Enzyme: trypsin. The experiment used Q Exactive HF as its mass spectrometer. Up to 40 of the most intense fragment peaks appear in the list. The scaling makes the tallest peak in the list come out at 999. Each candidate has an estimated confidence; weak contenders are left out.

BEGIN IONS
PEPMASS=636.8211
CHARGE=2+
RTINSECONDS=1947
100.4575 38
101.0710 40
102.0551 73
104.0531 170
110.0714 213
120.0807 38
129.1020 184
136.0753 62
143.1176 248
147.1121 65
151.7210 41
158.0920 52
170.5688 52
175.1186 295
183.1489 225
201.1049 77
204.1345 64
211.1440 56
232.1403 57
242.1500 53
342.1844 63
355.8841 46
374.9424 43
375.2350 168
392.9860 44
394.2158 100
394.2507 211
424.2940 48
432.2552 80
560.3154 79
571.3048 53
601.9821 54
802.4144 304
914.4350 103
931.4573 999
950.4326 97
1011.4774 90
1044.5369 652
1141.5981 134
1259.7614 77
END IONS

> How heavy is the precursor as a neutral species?
First m/z − 1.00728, then × 2: 1271.628 Da.

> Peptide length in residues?
Residue count: 11.

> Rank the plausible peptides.
MPLENQQTVGR
Confidence: 0.99

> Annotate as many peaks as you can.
[(175.1186, "y1"), (232.1403, "y2"), (432.2552, "y4"), (560.3154, "y5"), (802.4144, "y7"), (931.4573, "y8"), (1044.5369, "y9"), (1141.5981, "y10"), (571.3048, "y10(2+)"), (342.1844, "b3"), (158.0920, "y1-NH3"), (914.4350, "y8-NH3"), (201.1049, "a2"), (183.1489, "int PL-CO"), (211.1440, "int PL"), (101.0710, "immonium Q"), (102.0551, "immonium E"), (104.0531, "immonium M")]

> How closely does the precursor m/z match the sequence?
Using the theoretical m/z of 636.8219, one obtains an error of -1.2 ppm.